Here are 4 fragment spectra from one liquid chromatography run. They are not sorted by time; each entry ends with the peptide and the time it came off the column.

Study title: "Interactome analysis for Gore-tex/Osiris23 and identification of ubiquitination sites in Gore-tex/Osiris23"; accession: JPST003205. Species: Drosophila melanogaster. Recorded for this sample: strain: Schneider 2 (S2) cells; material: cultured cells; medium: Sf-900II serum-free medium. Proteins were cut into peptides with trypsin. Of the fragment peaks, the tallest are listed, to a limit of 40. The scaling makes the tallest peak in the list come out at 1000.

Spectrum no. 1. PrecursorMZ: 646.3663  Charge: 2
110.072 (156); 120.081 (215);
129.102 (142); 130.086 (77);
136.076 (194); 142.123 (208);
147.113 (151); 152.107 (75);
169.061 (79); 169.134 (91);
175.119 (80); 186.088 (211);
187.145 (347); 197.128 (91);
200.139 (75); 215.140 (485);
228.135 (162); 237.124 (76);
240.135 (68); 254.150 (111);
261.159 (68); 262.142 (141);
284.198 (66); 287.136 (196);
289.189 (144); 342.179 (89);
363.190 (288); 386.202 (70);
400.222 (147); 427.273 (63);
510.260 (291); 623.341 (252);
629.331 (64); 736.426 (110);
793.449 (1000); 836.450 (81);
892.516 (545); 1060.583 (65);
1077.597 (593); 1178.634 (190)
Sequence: LTGQVGLLFTDK (prob. 99%)
Peak annotations:
120.081 imm F
129.102 y1-H2O
130.086 y1-NH3
147.113 y1
186.088 int(GQ)
187.145 a2
197.128 b2-H2O
200.139 int(QV-CO)
215.140 b2
228.135 int(QV)
254.150 b3-H2O
261.159 int(LF)
262.142 y2
284.198 int(GLL)
287.136 int(TGQ)
342.179 int(GQVG)
363.190 y3
386.202 int(TGQV)
400.222 b4
510.260 y4
623.341 y5
736.426 y6
793.449 y7
892.516 y8
1060.583 y10-NH3
1077.597 y10
1178.634 y11
Elution time: 37.1 minutes

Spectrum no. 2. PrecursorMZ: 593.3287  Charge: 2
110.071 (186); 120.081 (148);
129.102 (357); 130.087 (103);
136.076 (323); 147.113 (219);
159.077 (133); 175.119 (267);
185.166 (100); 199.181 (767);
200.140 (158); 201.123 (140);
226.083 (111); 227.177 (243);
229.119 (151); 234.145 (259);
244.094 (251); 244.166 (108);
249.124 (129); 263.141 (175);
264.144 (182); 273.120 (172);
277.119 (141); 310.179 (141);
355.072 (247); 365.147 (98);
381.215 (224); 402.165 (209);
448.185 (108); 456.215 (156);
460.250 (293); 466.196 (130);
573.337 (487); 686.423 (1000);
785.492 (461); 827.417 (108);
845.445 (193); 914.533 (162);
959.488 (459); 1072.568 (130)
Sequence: ILNSYTIAYK (prob. 99%)
Peak annotations:
129.102 y1-H2O
130.087 y1-NH3
136.076 imm Y
147.113 y1
199.181 a2
227.177 b2
310.179 y2
365.147 int(NSY)
381.215 y3
466.196 int(NSYT)
845.445 y7
959.488 y8
1072.568 y9
Elution time: 30.9 minutes

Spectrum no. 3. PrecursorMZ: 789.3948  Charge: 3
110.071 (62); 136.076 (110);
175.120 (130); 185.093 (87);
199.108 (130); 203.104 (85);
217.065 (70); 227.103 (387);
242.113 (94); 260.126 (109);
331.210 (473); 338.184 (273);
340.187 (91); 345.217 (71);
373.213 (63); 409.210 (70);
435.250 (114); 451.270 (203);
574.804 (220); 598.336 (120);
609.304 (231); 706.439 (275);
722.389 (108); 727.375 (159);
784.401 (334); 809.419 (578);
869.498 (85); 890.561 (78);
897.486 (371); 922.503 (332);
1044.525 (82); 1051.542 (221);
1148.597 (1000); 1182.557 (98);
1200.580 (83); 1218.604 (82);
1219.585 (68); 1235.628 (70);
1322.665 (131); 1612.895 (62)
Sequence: SLHIFEGIM[Oxidation]SSPEISIYDGVR (prob. 99%)
Peak annotations:
110.071 imm H
136.076 imm Y
175.120 y1
185.093 int(SP)
199.108 int(PE-CO)
227.103 int(PE)
331.210 y3
338.184 b3
340.187 int(PEI)
451.270 b4
574.804 y10^2+
598.336 b5
609.304 y5
722.389 y6
727.375 b6
784.401 b7
809.419 y7
897.486 b8
922.503 y8
1044.525 b9
1051.542 y9
1148.597 y10
1200.580 b11-H2O
1235.628 y11
1322.665 y12
Elution time: 38.8 minutes

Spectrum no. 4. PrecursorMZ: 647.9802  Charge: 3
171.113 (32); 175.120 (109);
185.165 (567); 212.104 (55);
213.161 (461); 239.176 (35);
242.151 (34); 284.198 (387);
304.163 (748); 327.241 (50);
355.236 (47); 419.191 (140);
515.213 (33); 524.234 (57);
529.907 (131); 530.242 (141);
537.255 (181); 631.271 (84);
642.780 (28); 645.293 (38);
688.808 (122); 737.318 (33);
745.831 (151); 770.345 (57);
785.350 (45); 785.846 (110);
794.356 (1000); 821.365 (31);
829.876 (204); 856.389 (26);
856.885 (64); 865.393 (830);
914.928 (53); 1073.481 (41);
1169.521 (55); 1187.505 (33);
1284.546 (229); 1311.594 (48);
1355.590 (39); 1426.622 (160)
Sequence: LVAAPNSTDNATRPDDER (prob. 99%)
Peak annotations:
171.113 int(VA)
175.120 y1
185.165 a2
212.104 int(PN)
213.161 b2
242.151 int(VAA)
284.198 b3
304.163 y2
327.241 a4
355.236 b4
419.191 y3
515.213 int(PNSTD)
537.255 y9^2+
631.271 y5
645.293 y11^2+
688.808 y12^2+
737.318 y13-NH3^2+
745.831 y13^2+
770.345 y6-NH3
785.350 y14-H2O^2+
785.846 y14-NH3^2+
794.356 y14^2+
821.365 y15-NH3^2+
829.876 y15^2+
856.389 y16-H2O^2+
856.885 y16-NH3^2+
865.393 y16^2+
914.928 y17^2+
Elution time: 19.3 minutes